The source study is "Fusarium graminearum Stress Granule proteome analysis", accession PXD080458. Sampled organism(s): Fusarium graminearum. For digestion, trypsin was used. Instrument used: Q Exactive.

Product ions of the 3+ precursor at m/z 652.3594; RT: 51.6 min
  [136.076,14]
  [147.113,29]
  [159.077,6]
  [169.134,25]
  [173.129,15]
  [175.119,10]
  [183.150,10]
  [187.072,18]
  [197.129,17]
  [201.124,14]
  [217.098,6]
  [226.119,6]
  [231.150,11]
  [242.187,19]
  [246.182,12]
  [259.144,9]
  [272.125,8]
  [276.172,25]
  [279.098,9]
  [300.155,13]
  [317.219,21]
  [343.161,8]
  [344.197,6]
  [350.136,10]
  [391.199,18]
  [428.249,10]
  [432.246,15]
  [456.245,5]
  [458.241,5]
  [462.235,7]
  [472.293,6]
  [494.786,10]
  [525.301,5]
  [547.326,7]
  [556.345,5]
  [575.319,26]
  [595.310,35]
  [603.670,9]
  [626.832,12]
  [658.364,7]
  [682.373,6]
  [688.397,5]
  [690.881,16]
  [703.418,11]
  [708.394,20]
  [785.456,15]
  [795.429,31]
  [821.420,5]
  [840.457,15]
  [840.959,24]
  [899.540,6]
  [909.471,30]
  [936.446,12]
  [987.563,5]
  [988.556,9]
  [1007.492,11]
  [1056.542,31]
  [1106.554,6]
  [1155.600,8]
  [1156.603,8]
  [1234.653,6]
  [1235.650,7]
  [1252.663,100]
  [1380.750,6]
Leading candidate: FKDALKPVFNSLYDAVK
Confidence: almost certain, 99%
Lower-ranked matches: nothing close
Mods: none | Formula: C93H143N21O25 | Precursor mass error: -0.0 ppm | Share of listed intensity explained: 81% | Bonds covered: 15 of 16 | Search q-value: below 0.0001 | From protein: Ketol-acid reductoisomerase, mitochondrial (FUG_LOCUS35183, A0A4E9E472) | Species: Gibberella zeae | Neutral mass: 1954.056 Da | Order not shown by the fragments: F1-K2
Fragment assignments:
m/z 136.076: immonium Y
m/z 147.113: y1
m/z 159.077: int(DA-CO)
m/z 169.134: int(PV-CO)
m/z 173.129: int(SL-CO)
m/z 187.072: int(DA)
m/z 197.129: int(PV)
m/z 201.124: int(SL)
m/z 242.187: int(LK)
m/z 246.182: y2
m/z 259.144: b2-NH3
m/z 276.172: b2
m/z 279.098: int(YD)
m/z 300.155: int(DAL)
m/z 317.219: y3
m/z 344.197: int(PVF)
m/z 350.136: int(YDA)
m/z 391.199: b3
m/z 428.249: int(KDAL)
m/z 432.246: y4
m/z 458.241: int(PVFN)
m/z 462.235: b4
m/z 472.293: int(KPVF)
m/z 547.326: a5
m/z 575.319: b5
m/z 595.310: y5
m/z 626.832: y11^2
m/z 682.373: y12-NH3^2
m/z 690.881: y12^2
m/z 703.418: b6
m/z 708.394: y6
m/z 795.429: y7
m/z 840.457: y15^2
m/z 840.959: y15^2 M+1
m/z 899.540: b8
m/z 909.471: y8
m/z 1056.542: y9
m/z 1155.600: y10
m/z 1156.603: y10 M+1
m/z 1234.653: y11-H2O
m/z 1235.650: y11-H2O M+1
m/z 1252.663: y11
m/z 1380.750: y12